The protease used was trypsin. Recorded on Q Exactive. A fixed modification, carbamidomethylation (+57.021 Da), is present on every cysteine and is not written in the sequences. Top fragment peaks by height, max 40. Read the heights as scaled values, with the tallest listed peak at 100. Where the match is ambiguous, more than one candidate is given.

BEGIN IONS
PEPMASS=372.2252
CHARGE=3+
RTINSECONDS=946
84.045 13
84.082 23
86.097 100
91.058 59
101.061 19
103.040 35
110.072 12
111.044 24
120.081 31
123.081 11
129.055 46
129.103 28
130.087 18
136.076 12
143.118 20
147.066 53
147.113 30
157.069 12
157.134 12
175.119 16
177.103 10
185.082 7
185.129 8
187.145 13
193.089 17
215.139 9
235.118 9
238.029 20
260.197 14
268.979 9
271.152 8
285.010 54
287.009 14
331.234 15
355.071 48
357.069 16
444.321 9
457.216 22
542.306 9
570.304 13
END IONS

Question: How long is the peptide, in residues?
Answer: Number of residues: 10.

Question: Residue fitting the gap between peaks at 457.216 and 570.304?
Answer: Observed difference: 113.088. Matching residue: leucine or isoleucine (L/I). Residue mass: 113.084.

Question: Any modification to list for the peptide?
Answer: No, none.

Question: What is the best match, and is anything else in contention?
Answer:
1) NREGLTLALK (confident)

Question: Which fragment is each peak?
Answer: y1 147.11, y2 260.20, y3 331.23, y4 444.32, b2 271.15, b4 457.22, b5 570.30, y1-18 129.10, y1-17 130.09, a5 542.31, imm. E-18 84.05, imm. K-17 84.08, imm. L/I 86.10